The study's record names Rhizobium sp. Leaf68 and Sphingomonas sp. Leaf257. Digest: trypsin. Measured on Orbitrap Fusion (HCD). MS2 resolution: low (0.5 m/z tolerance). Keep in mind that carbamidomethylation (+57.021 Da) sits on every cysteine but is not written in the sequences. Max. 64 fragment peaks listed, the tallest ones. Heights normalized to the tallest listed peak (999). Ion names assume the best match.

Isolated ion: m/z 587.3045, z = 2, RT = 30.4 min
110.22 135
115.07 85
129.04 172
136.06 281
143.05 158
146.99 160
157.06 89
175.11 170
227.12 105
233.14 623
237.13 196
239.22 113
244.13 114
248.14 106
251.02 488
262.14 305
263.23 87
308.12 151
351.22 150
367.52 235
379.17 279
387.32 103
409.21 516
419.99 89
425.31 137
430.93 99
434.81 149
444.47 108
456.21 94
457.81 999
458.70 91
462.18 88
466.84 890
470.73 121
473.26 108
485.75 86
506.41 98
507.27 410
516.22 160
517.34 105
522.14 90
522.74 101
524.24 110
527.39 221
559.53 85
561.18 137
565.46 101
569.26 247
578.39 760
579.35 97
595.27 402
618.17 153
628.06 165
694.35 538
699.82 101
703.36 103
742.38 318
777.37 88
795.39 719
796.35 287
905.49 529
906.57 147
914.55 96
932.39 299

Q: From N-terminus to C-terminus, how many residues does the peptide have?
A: Residues: 11.

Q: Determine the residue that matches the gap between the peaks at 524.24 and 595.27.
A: A gap of 71.03 fits alanine (A), residue mass 71.04.

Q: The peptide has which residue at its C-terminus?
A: Residue: arginine (R).

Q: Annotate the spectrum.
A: 175.11 [y1 +R]; 262.14 [y2 +S]; 409.21 [y3 +F]; 524.24 [y4 +D]; 595.27 [y5 +A]; 694.35 [y6 +V]; 795.39 [y7 +T]; 932.39 [y8 +H]; 466.84 [y8++]; 516.22 [y9++ +V]; 143.05 [b2 +AA]; 379.17 [b4 +VH]; 157.06 [y1-H2O]; 244.13 [y2-H2O]; 777.37 [y7-H2O]; 462.18 [b5-H2O]; 115.07 [a2]; 351.22 [a4]; 578.39 [precursor-H2O++]; 796.35 [y7 isotope]

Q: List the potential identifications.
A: AAVHTVADFSR (prob. 0.99)

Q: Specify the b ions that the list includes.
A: b2 and b4.

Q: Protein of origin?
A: Glycine--tRNA ligase beta subunit (glyS, A0ABU5LTZ1, Sphingomonas sanguinis), residues 724 to 734; number of other genes with the same peptide: 1.